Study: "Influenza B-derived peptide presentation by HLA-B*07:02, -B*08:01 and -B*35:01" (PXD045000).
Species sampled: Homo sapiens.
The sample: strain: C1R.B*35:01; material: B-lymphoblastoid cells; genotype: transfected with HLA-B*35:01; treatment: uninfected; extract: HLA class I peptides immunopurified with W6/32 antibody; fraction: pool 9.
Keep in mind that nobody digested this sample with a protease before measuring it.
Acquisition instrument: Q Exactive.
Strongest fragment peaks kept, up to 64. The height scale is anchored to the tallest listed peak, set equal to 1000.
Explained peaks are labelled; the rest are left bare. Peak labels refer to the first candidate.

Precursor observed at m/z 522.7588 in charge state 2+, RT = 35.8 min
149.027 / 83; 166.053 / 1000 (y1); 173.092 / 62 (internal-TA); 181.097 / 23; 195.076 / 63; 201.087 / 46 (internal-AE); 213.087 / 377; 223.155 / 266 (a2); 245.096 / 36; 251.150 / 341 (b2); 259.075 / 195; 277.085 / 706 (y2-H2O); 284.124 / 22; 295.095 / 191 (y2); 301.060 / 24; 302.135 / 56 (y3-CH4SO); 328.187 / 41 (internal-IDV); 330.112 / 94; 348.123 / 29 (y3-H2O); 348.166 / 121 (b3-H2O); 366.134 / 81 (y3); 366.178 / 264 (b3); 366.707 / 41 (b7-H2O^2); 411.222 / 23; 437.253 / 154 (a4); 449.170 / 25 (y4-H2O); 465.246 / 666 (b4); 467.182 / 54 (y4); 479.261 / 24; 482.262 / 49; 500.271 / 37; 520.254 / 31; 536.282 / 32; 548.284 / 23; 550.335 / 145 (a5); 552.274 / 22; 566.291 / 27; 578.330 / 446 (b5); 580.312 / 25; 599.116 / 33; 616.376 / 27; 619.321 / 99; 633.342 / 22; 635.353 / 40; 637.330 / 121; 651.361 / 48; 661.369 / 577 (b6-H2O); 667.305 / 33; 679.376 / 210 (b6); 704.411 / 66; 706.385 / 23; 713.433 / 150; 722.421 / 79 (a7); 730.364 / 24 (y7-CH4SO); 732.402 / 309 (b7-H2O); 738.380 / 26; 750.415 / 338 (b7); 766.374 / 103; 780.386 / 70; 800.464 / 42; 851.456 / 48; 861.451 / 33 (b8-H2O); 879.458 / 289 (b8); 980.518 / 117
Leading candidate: HIDVITAEM[Oxidation]
Confidence: 0.99
Formula: C44H73N11O16S
Precursor error: +7.0 ppm
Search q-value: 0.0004
From protein: Structural maintenance of chromosomes protein 3 (SMC3, Q9UQE7)
Residues: 1197-1205
Species: Homo sapiens
Residues whose order the peaks leave open: H1-I2